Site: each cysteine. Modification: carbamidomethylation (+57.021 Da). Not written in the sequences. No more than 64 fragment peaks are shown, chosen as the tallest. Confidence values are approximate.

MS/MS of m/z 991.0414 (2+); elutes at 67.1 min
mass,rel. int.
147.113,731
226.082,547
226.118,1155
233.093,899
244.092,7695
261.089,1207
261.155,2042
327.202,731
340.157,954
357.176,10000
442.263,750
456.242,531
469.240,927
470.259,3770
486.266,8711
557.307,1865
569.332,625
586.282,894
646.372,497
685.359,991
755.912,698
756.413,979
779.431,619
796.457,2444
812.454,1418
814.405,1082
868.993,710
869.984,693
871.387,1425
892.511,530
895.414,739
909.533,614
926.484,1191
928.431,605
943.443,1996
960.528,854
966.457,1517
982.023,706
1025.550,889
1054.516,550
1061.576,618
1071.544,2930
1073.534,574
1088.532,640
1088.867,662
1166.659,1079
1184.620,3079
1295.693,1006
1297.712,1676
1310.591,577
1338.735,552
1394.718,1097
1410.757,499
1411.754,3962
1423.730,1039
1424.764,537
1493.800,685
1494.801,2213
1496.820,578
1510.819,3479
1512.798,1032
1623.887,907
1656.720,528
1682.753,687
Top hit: DQLIVNLLKEEQAPQNK selected as M+1
ID confidence: fairly confident, 90%
Other contenders: nothing close
Molecular formula: C86H146N24O29
Theoretical neutral mass: 1979.0688 Da
Intensity explained: 78%
Cleavages seen: 14 of 16
Precursor neutral mass: 1980.068 Da (M+1 peak)
Order not fixed by the main ion series: D1-Q2, P14-Q15
Labelled peaks: 147.113 = y1 | 226.082 = b2-H2O | 226.118 = PQ internal | 244.092 = b2 | 261.155 = y2 | 327.202 = IVN internal | 340.157 = b3-NH3 | 357.176 = b3 | 442.263 = a4 | 469.240 = y4-NH3 | 470.259 = b4 | 486.266 = y4 | 557.307 = y5 | 569.332 = b5 | 685.359 = y6 | 755.912 = y13(2+) | 756.413 = y13(2+) M+1 | 779.431 = b7-NH3 | 796.457 = b7 | 812.454 = y14(2+) | 814.405 = y7 | 868.993 = y15(2+) | 892.511 = b8-NH3 | 909.533 = b8 | 943.443 = y8 | 982.023 = precursor-NH3(2+) | 1054.516 = y9-NH3 | 1071.544 = y9 | 1166.659 = b10 | 1184.620 = y10 | 1297.712 = y11 | 1394.718 = y12-NH3 | 1411.754 = y12 | 1493.800 = y13-NH3 | 1494.801 = b13 | 1510.819 = y13 | 1623.887 = y14

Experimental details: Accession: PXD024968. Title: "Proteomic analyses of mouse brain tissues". This sample is of Mus musculus origin. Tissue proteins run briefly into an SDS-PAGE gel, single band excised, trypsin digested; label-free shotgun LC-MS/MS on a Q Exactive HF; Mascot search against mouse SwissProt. The digestion used trypsin. The peptide ions were fragmented by HCD; the mass spectrometer was Q Exactive HF.